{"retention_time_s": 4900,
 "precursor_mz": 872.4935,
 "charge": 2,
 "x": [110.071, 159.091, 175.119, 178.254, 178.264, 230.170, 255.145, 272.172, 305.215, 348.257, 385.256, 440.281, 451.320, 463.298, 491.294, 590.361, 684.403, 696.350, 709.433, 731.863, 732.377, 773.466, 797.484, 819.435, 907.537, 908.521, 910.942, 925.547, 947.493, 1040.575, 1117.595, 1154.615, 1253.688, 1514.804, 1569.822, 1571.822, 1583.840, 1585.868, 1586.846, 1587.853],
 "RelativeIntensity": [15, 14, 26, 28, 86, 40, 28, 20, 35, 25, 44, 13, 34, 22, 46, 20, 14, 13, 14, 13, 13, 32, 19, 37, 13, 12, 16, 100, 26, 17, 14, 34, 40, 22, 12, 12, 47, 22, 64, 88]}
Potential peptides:
- [+304.2071]-WVNDQLGIELPR | 0.99
Modified residues: a TMTpro tag on the N-terminus; Monoisotopic mass: 1742.9640 Da; Precursor mass error: +4.8 ppm; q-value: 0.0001
Peak labels:
mz,ion
925.547,y8
491.294,b1
385.256,y3
1253.688,y11
819.435,b4
305.215,tag ion
1154.615,y10
255.145,y2-NH3
175.119,y1
947.493,b5
463.298,a1
590.361,b2
272.172,y2
797.484,y7
1040.575,y9
684.403,y6
1117.595,b7
159.091,immonium W
907.537,y8-H2O
908.521,y8-NH3

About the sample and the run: organism=Mus musculus. Sample details: material: heart. Protein digestion was performed with trypsin. The instrument in this experiment was Orbitrap Fusion Lumos; ions were fragmented by HCD.